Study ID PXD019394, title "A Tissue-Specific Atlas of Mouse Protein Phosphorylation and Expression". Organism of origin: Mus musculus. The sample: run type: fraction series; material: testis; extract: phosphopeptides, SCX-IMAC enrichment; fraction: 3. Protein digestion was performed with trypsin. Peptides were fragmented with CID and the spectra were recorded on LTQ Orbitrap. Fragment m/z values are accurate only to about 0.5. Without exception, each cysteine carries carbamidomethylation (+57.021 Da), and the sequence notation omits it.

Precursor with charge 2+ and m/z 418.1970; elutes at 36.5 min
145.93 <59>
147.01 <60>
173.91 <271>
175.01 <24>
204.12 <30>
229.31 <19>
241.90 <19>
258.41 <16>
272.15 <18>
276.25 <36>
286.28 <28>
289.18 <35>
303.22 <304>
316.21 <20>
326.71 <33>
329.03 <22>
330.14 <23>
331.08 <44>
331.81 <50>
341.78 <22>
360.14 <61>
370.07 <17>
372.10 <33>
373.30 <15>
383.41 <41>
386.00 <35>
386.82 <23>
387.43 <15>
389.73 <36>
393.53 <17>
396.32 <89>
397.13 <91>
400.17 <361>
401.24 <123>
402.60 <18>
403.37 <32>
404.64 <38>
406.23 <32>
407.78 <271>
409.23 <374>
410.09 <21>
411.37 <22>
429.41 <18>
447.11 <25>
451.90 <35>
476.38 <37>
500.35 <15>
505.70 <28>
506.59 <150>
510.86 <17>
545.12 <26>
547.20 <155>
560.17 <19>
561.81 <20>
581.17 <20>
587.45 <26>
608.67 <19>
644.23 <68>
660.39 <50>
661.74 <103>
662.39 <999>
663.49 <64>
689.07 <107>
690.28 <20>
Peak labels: 147.01 y1, 276.25 y2, 476.38 y4, 547.20 y5, 662.39 y6, 173.91 b1, 289.18 b2, 360.14 b3, 447.11 b4, 689.07 b6, 644.23 y6-H2O, 409.23 precursor-H2O²⁺, 663.49 y6 13C
Proposed peptide: (+42.01)-MDASLEK - near certain, 98%
Theoretical neutral mass: 834.3793 Da; Mass error: +0.2 ppm; Protein's organism: Mus musculus